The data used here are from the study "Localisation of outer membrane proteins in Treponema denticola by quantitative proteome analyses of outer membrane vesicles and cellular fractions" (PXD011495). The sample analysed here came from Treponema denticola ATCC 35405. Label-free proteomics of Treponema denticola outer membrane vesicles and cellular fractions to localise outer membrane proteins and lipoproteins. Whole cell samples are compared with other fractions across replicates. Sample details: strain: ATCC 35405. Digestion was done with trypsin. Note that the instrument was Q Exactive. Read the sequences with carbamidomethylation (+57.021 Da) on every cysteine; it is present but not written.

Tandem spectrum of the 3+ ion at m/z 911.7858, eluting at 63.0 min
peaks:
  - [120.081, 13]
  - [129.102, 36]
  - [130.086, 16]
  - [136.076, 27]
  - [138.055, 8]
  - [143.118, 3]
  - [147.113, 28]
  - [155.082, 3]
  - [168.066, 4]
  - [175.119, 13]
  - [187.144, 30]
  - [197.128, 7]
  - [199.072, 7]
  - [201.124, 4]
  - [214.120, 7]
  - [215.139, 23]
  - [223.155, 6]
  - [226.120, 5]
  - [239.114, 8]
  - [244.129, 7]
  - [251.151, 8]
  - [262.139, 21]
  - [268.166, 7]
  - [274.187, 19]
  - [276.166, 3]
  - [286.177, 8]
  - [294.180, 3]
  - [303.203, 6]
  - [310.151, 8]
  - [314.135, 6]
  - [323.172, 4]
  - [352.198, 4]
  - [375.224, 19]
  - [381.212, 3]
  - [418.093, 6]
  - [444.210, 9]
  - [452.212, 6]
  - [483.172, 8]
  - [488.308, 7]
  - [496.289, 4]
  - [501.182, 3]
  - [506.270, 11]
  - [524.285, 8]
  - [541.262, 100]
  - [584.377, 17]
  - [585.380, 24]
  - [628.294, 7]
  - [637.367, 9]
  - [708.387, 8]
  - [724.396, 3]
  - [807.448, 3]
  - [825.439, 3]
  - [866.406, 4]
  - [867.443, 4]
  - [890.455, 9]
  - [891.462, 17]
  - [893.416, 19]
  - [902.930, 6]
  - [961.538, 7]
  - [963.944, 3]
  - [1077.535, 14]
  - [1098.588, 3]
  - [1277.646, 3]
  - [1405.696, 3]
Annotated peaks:
147.113 → y1+
262.139 → y2+
375.224 → y3+
488.308 → y4+
708.387 → y6+
215.139 → b2+
286.177 → b3+
524.285 → b5+
637.367 → b6+
724.396 → b7+
825.439 → b8+
963.944 → b18++
129.102 → y1-H2O+
130.086 → y1-NH3+
244.129 → y2-H2O+
961.538 → y9-CH4SO+
1098.588 → y10-CH4SO+
197.128 → b2-H2O+
268.166 → b3-H2O+
506.270 → b5-H2O+
187.144 → a2+
496.289 → a5+
890.455 → precursor-CH4SO+++
310.151 → internal ATH
352.198 → internal THL
136.076 → imm Y
Candidate: TIATHLSTLSNDSTEHAM(ox)VGYILDK
ID confidence: confident, 99%
PTMs: oxidation on M18
Calculated mass: 2732.3327 Da
Share of listed intensity explained: 45%
Cleavages seen: 12 of 24
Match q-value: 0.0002